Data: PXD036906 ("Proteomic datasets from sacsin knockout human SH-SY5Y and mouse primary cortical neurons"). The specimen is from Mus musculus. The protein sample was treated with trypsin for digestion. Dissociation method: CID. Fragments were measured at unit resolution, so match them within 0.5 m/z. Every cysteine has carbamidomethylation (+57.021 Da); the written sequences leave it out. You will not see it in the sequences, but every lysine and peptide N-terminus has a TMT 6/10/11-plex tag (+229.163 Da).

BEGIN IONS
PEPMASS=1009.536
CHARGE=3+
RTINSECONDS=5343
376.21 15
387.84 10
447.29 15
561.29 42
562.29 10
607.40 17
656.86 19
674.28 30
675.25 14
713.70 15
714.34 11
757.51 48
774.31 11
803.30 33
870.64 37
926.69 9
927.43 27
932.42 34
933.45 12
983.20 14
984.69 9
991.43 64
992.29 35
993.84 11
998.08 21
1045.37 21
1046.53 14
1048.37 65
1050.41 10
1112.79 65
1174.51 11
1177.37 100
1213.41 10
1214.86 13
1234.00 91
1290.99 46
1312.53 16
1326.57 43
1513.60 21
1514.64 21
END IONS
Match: RLCDLYYVNSPELELEELNAK - 99%
Molecular formula: C129[13C]8H218N30[15N]2O42S
Matched intensity: 87%
Source protein: [Pyruvate dehydrogenase (acetyl-transferring)] kinase isozyme 1, mitochondrial (Pdk1, Q8BFP9)
Protein positions: 236-256
Protein's organism: Mus musculus
Measured neutral mass: 3025.586 Da
Assignments:
* 376.21 = y_1
* 447.29 = y_2
* 561.29 = y_3
* 674.28 = y_4
* 803.30 = y_5
* 932.42 = y_6
* 1045.37 = y_7
* 1174.51 = y_8
* 774.31 = b_4
* 387.84 = b_4^2
* 1050.41 = b_6
* 1213.41 = b_7
* 607.40 = b_7^2
* 1312.53 = b_8
* 656.86 = b_8^2
* 713.70 = b_9^2
* 870.64 = b_12^2
* 927.43 = b_13^2
* 991.43 = b_14^2
* 1048.37 = b_15^2
* 1112.79 = b_16^2
* 1177.37 = b_17^2
* 1234.00 = b_18^2
* 1290.99 = b_19^2
* 1326.57 = b_20^2
* 757.51 = y_11^2 or b_10^2
* 1513.60 = b_10 or y_11
* 562.29 = y_3 iso1
* 675.25 = y_4 iso1
* 933.45 = y_6 iso1
* 1046.53 = y_7 iso1